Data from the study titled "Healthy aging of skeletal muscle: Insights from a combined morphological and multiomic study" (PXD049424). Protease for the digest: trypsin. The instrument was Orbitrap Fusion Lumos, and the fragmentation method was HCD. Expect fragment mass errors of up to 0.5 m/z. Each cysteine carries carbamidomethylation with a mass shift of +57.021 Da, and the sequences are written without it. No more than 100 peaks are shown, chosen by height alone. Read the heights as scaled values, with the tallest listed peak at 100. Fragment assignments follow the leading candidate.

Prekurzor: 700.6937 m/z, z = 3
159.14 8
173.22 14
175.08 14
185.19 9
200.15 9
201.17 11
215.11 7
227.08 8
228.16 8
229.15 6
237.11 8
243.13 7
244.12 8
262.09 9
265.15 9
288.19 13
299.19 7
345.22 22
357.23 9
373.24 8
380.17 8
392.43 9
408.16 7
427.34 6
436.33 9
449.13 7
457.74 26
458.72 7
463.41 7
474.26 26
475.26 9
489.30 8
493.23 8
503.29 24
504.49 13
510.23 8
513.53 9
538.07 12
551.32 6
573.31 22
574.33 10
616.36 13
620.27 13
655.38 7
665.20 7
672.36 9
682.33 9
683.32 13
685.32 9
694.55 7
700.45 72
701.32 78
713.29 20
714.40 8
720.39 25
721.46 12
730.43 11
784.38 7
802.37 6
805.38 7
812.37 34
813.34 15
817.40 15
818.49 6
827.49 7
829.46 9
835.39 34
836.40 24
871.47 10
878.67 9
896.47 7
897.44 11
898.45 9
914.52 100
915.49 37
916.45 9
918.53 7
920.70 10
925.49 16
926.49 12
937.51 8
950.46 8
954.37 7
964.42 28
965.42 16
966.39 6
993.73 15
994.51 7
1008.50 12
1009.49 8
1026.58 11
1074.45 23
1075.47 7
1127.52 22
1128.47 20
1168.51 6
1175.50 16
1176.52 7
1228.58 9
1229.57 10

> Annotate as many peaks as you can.
m/z 173.22: y(3)²⁺
m/z 175.08: y(1)
m/z 215.11: a(2)
m/z 243.13: b(2)
m/z 288.19: y(2)
m/z 345.22: y(3)
m/z 357.23: b(6)²⁺
m/z 380.17: b(3)
m/z 457.74: y(9)²⁺
m/z 463.41: b(8)²⁺
m/z 493.23: b(4)
m/z 503.29: y(5)
m/z 538.07: y(10)²⁺
m/z 616.36: y(6)
m/z 620.27: y(17)³⁺
m/z 685.32: a(6) or y(13)-H2O²⁺
m/z 713.29: b(6)
m/z 714.40: b(6) M+1
m/z 730.43: y(7)
m/z 784.38: a(7)
m/z 812.37: b(7)
m/z 813.34: b(7) M+1
m/z 817.40: y(8)
m/z 818.49: y(8) M+1
m/z 878.67: b(16)²⁺
m/z 896.47: y(9)-H2O
m/z 897.44: a(8) or y(9)-NH3
m/z 914.52: y(9)
m/z 915.49: y(9) M+1
m/z 925.49: b(8)
m/z 926.49: b(8) M+1
m/z 993.73: y(18)²⁺
m/z 1008.50: b(9)-H2O
m/z 1026.58: b(9)
m/z 1074.45: y(10)
m/z 1075.47: y(10) M+1
m/z 1168.51: b(10)-H2O
m/z 1175.50: y(11)
m/z 1176.52: y(11) M+1

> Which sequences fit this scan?
- NQHLGYVLTCPSNLGTGLR | 99%